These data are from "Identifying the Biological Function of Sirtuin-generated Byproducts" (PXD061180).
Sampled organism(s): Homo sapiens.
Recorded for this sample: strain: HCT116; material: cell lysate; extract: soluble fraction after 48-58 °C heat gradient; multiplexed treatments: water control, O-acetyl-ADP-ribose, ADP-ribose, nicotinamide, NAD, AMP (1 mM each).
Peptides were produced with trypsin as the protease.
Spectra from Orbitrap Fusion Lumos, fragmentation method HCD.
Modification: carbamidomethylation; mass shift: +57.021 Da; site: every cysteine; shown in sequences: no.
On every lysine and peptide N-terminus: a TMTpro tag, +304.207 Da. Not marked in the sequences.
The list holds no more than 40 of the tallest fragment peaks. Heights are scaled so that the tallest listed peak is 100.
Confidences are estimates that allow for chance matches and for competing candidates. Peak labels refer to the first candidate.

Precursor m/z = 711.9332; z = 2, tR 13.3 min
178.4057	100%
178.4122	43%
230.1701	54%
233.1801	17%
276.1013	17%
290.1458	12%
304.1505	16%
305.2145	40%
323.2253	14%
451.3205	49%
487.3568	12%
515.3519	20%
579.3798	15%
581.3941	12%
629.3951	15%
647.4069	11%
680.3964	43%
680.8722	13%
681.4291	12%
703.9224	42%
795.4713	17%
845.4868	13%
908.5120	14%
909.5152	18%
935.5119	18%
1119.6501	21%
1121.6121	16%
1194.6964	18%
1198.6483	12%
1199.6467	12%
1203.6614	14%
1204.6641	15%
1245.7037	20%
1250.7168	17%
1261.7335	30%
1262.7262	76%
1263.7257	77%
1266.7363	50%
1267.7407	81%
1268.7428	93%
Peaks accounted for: 451.3205 is y1 +K | 579.3798 is y2 +Q | 908.5120 is y5 +NNT | 515.3519 is b2 +PL | 629.3951 is b3 +N | 487.3568 is a2 | 305.2145 is cleaved tag
Peptide call: PLNNTQK, likely, 65%
Measured neutral mass: 1421.852 Da